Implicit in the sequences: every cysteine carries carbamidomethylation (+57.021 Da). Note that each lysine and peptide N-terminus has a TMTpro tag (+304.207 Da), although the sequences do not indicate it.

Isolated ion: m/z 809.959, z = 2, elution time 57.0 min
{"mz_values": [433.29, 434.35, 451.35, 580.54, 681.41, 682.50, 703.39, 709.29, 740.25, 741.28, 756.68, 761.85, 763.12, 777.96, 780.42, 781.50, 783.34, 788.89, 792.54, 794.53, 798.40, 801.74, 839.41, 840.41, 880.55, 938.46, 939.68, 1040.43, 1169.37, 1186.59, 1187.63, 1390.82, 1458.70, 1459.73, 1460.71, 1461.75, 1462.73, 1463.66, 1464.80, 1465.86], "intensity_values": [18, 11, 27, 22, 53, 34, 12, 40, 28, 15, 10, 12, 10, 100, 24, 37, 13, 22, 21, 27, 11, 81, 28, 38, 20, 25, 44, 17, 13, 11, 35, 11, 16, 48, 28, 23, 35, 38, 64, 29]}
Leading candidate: QCFVVTEK
Posterior probability: 99%
Elemental formula: C60[13C]14H121N13[15N]4O20S
Monoisotopic mass: 1617.9046 Da
Matched intensity: 27%
Cleavages seen: 5 of 7
Order not fixed by the main ion series: C2-F3, T6-E7
What each peak is:
b1	433.29
y1	451.35
y3	681.41
b3	740.25
b3 iso1	741.28
y4	780.42
parent-NH3 2+	801.74
b4	839.41
b5	938.46
y7	1186.59

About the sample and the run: The sample comes from Homo sapiens. The digest was prepared with trypsin. Instrument and fragmentation method: Orbitrap Fusion Lumos, CID. Low-resolution MS/MS; allow 0.5 m/z on fragment masses.